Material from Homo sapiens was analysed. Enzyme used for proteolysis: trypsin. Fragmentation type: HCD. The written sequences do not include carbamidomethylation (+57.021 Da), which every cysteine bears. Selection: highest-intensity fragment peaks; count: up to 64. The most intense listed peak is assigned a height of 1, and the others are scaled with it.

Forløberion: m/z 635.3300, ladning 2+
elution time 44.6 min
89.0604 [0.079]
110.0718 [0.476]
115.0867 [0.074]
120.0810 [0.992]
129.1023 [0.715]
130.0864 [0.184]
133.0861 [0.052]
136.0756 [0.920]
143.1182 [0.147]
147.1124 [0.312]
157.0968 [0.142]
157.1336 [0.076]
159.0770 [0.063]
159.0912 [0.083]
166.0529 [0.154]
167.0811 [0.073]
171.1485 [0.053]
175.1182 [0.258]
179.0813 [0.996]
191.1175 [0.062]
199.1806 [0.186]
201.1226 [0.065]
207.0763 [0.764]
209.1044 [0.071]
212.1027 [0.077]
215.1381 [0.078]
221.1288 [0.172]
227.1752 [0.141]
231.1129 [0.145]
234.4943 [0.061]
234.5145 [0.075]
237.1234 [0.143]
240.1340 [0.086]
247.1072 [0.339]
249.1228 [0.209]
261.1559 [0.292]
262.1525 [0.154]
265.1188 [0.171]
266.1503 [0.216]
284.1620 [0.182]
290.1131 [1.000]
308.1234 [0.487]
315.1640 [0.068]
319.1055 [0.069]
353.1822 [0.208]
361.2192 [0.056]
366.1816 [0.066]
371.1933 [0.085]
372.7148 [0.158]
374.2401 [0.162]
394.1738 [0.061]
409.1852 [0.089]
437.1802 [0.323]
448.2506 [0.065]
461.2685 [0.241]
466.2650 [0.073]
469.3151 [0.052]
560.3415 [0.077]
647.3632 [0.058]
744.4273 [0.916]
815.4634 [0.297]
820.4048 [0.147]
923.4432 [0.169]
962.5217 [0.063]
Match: [Carbamyl]-YTFAPSVSLNK, probability 0.99
PTMs: carbamylation on the N-terminus
Elemental formula: C58H88N14O18
Monoisotopic mass: 1268.6401 Da
Precursor error: +4.2 ppm
Share of listed intensity explained: 70%
Bonds covered: 10 of 10
Source protein: PDZ and LIM domain protein 7 (PDLIM7, Q9NR12)
Taxon: Homo sapiens
Measured neutral mass: 1268.645 Da
Order taken from the database: none
Fragment annotation: 120.08 imm. F; 129.10 y1-H2O; 130.09 y1-NH3; 136.08 imm. Y; 147.11 y1; 179.08 a1; 201.12 int SL; 207.08 b1; 221.13 int TF-CO; 231.11 int TF-H2O; 249.12 int TF; 261.16 y2; 266.15 int PSV-H2O; 284.16 int PSV; 290.11 b2-H2O; 308.12 b2; 315.16 int SLN; 371.19 int PSVS; 372.71 y7 2+; 374.24 y3; 437.18 b3-H2O; 461.27 y4; 560.34 y5; 647.36 y6; 744.43 y7; 815.46 y8; 962.52 y9